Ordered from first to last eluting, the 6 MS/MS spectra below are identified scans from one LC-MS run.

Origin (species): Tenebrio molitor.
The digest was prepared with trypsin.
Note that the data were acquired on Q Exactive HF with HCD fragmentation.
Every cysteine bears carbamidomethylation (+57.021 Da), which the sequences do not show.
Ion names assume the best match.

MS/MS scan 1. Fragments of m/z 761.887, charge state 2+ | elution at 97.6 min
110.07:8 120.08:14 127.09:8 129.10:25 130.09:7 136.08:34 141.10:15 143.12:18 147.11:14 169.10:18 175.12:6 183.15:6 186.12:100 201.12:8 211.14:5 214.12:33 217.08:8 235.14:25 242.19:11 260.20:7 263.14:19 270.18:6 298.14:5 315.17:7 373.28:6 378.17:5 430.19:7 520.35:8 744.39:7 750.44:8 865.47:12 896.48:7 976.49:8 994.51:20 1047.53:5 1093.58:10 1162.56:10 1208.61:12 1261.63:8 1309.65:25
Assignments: 147.11: y1 +K, 260.20: y2 +L, 373.28: y3 +L, 520.35: y4 +F, 750.44: y6 +TE, 865.47: y7 +D, 994.51: y8 +E, 1093.58: y9 +V, 1208.61: y10 +D, 1309.65: y11 +T, 214.12: b2 +NV, 315.17: b3 +T, 430.19: b4 +D, 129.10: y1-18, 130.09: y1-17, 242.19: y2-18, 976.49: y8-18, 298.14: b3-17, 186.12: a2, 201.12: int VT, 217.08: int TD, 378.17: int TEF, 120.08: immonium F
Peptide call: NVTDVEDTEFLLK
Estimated probability: 0.99
Lower-ranked matches: none
PTMs: none | Theoretical neutral mass: 1521.7563 Da | Cleavages seen: 10 of 12 | Source protein: Anamorsin homolog (GEV33_008627, A0A8J6LBD5) | Measured neutral mass: 1521.759 Da | Residues whose order the peaks leave open: N1-V2, T8-E9

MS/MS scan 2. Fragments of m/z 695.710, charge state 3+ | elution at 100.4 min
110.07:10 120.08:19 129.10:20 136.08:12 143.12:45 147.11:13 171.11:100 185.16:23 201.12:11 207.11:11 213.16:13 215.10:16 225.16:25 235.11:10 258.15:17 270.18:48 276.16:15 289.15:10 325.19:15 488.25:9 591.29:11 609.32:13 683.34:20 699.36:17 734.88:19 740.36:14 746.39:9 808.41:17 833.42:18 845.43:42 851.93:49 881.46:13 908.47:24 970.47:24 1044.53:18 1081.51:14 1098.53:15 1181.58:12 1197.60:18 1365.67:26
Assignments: 147.11: y1 +K, 276.16: y2 +E, 609.32: y5 +SFV, 746.39: y6 +H, 833.42: y7 +S, 970.47: y8 +H, 1098.53: y9 +Q, 1197.60: y10 +V, 699.36: y12(2+) +SL, 734.88: y13(2+) +A, 808.41: y14(2+) +F, 851.93: y15(2+) +S, 908.47: y16(2+) +L, 171.11: b2 +VA, 270.18: b3 +V, 129.10: y1-18, 258.15: y2-18, 1081.51: y9-17, 143.12: a2, 185.16: int VL-28, 201.12: int LS, 207.11: int SF-28, 213.16: int VL, 235.11: int SF, 110.07: immonium H, 120.08: immonium F
Peptide call: VAVLSFASLVQHSHSFVEK
Estimated probability: 0.99
Lower-ranked matches: none
PTMs: none | Theoretical neutral mass: 2084.1055 Da | Cleavages seen: 14 of 18 | Measured neutral mass: 2084.108 Da | Residues whose order the peaks leave open: V1-A2, S8-L9, S15-V17

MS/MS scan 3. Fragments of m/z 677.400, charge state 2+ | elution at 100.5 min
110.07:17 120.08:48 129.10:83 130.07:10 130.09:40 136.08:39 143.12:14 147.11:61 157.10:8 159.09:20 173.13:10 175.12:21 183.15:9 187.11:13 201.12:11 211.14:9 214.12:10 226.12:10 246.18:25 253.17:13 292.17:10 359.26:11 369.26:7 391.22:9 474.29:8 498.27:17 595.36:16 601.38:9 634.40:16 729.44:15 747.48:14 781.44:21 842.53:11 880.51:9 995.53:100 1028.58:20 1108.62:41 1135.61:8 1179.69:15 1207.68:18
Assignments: 147.11: y1 +K, 246.18: y2 +V, 359.26: y3 +L, 474.29: y4 +D, 369.26: b3 +LRV, 595.36: b5 +PE, 781.44: b6 +W, 391.22: b6(2+), 880.51: b7 +V, 995.53: b8 +D, 498.27: b8(2+), 1108.62: b9 +L, 1207.68: b10 +V, 129.10: y1-18, 130.09: y1-17, 253.17: b2-17, 1179.69: a10, 159.09: immonium W
Peptide call: LRVPEWVDLVK
Estimated probability: 0.99
Lower-ranked matches: none
PTMs: none | Theoretical neutral mass: 1352.7816 Da | Cleavages seen: 7 of 10 | Source protein: 40S ribosomal protein S19a (GEV33_007416, A0A8J6LIV2) | Measured neutral mass: 1352.785 Da | Residues whose order the peaks leave open: L1-V3, P4-E5

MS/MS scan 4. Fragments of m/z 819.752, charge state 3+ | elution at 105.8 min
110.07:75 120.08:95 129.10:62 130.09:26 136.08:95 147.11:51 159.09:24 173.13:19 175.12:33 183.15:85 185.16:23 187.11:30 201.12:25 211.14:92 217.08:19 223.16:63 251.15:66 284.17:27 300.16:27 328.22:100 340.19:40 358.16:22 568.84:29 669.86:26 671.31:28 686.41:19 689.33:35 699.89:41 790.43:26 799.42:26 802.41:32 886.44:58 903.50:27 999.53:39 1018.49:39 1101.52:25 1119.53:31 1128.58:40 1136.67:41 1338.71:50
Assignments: 147.11: y1 +K, 284.17: y2 +H, 886.44: y7, 999.53: y8 +L, 1128.58: y9 +E, 1338.71: y11 +PL, 669.86: y11(2+), 251.15: b2 +HI, 689.33: b6, 802.41: b7 +L, 1018.49: b9 +TD, 1119.53: b10 +T, 129.10: y1-18, 130.09: y1-17, 671.31: b6-18, 1101.52: b10-18, 223.16: a2, 173.13: int SL-28, 183.15: int PL-28, 201.12: int SL, 211.14: int PL, 217.08: int TD, 340.19: int PLE, 110.07: immonium H, 136.08: immonium Y
Peptide call: HITSYSLTDTPLELSCEILHK
Estimated probability: 0.99
Lower-ranked matches: none
PTMs: only the fixed ones | Theoretical neutral mass: 2456.2257 Da | Cleavages seen: 10 of 20 | Source protein: Peroxidase (GEV33_005954, A0A8J6HM67) | Measured neutral mass: 2456.234 Da | Residues whose order the peaks leave open: H1-I2, T3-S6, T8-D9, P11-L12, S15-L19

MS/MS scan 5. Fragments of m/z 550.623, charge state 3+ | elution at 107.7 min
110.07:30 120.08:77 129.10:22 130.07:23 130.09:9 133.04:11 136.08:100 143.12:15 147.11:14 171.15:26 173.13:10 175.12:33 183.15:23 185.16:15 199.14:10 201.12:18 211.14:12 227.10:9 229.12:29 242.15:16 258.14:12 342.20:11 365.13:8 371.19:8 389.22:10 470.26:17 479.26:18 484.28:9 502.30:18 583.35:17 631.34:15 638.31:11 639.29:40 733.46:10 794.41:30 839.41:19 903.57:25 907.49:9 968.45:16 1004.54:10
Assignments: 147.11: y1 +K, 479.26: y4 +GFQ, 639.29: y5 +C, 839.41: y7 +SL, 968.45: y8 +E, 229.12: b2 +VE, 342.20: b3 +L, 470.26: b4 +Q, 583.35: b5 +L, 129.10: y1-18, 130.09: y1-17, 258.14: y2-17, 201.12: a2, 365.13: int CGF, 371.19: int ELQ, 484.28: int ELQL, 120.08: immonium F, 133.04: immonium C(cam)
Peptide call: VELQLVESLCGFQK
Estimated probability: 0.99
Lower-ranked matches: none
PTMs: only the fixed ones | Theoretical neutral mass: 1648.8494 Da | Cleavages seen: 9 of 13 | Source protein: Uncharacterized protein (GEV33_008711, A0A8J6HG86) | Measured neutral mass: 1648.847 Da | Residues whose order the peaks leave open: V1-E2, S8-L9, G11-Q13
Looks chimeric with: EADYPAPLYELVDR, 3+, precursor 550.94. Ions: 175.12: y1, 389.22: y3, 502.30: y4, 631.34: y5, 794.41: y6, 907.49: y7, 1004.54: y8

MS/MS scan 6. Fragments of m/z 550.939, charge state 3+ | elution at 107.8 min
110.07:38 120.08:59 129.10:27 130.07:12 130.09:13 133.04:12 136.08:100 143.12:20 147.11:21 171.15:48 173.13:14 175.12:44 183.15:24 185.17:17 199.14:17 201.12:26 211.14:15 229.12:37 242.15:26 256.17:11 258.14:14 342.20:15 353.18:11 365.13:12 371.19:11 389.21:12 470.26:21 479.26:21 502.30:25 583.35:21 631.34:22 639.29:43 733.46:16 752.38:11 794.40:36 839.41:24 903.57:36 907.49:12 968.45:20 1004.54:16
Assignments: 175.12: y1 +R, 389.21: y3 +VD, 502.30: y4 +L, 631.34: y5 +E, 794.40: y6 +Y, 907.49: y7 +L, 1004.54: y8 +P, 752.38: y13-18(2+), 136.08: immonium Y
Peptide call: EADYPAPLYELVDR
Estimated probability: 0.99
Lower-ranked matches: none
PTMs: none | Theoretical neutral mass: 1649.7937 Da | Cleavages seen: 7 of 13 | Source protein: GH18 domain-containing protein (GEV33_010561, A0A8J6HD61) | Measured neutral mass: 1649.795 Da | Residues whose order the peaks leave open: E1-A6, V12-D13
Looks chimeric with: VELQLVESLCGFQK, 3+, precursor 550.62. Ions: 147.11: y1, 229.12: b2, 342.20: b3, 470.26: b4, 479.26: y4, 583.35: b5, 639.29: y5, 839.41: y7, 968.45: y8